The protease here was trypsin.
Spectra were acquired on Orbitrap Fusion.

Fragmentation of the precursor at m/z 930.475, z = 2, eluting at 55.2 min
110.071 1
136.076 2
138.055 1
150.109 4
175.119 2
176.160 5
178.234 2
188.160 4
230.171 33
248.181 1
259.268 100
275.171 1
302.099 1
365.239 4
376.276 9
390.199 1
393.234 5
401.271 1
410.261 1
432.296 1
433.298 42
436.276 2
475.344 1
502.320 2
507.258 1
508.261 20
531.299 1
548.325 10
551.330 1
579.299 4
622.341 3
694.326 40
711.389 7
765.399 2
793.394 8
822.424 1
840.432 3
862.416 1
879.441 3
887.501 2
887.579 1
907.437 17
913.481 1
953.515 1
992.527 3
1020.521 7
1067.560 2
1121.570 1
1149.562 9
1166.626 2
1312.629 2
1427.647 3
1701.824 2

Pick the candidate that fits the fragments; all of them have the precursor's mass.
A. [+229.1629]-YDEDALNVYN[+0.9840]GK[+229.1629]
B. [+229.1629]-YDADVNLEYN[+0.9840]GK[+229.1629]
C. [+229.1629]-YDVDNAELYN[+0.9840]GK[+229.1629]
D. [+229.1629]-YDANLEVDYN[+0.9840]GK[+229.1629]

The answer is B, [+229.1629]-YDADVNLEYN[+0.9840]GK[+229.1629].

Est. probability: 0.99
Fragment annotation:
376.276 y1
433.298 y2
548.325 y3
711.389 y4
840.432 y5
953.515 y6
1067.560 y7
1166.626 y8
393.234 b1
508.261 b2
579.299 b3
694.326 b4
793.394 b5
907.437 b6
1020.521 b7
1149.562 b8
1312.629 b9
1427.647 b10
531.299 y3-NH3
822.424 y5-H2O
365.239 a1
765.399 a5
879.441 a6
992.527 a7
1121.570 a8
302.099 internal DAD
136.076 imm(Y)
230.171 cleaved tag